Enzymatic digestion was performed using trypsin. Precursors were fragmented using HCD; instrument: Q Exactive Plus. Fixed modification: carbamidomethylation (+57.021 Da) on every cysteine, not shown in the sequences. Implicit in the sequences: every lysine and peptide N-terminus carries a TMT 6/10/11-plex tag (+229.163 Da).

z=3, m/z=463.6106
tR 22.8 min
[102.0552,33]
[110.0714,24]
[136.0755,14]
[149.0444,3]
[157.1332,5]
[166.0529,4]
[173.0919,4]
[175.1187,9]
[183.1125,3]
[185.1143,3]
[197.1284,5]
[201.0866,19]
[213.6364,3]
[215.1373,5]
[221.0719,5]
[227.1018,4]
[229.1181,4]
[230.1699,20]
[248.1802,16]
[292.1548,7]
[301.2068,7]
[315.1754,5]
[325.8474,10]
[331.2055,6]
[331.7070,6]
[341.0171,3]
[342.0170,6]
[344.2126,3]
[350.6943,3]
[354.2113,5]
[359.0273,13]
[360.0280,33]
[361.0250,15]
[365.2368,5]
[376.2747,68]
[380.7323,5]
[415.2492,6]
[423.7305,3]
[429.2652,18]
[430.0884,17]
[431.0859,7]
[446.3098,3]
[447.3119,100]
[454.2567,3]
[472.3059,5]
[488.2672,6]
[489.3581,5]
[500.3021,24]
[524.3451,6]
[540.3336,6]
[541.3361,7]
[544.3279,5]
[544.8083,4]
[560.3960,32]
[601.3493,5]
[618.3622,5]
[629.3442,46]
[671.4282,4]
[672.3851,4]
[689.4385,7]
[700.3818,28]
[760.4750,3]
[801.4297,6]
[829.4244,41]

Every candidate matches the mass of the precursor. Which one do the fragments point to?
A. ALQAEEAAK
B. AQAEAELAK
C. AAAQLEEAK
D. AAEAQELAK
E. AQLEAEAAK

Selected: B, AQAEAELAK.

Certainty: near certain
Labelled peaks: imm E (102.0552); int AE-CO (173.0919); int AE (201.0866); intact tag (230.1699); b1 (301.2068); y1 (376.2747); b2 (429.2652); y2 (447.3119); a3 (472.3059); b3 (500.3021); y8^2 (544.8083); y3 (560.3960); a4 (601.3493); b4 (629.3442); y4-H2O (671.4282); a5 (672.3851); y4 (689.4385); b5 (700.3818); y5 (760.4750); a6 (801.4297); b6 (829.4244)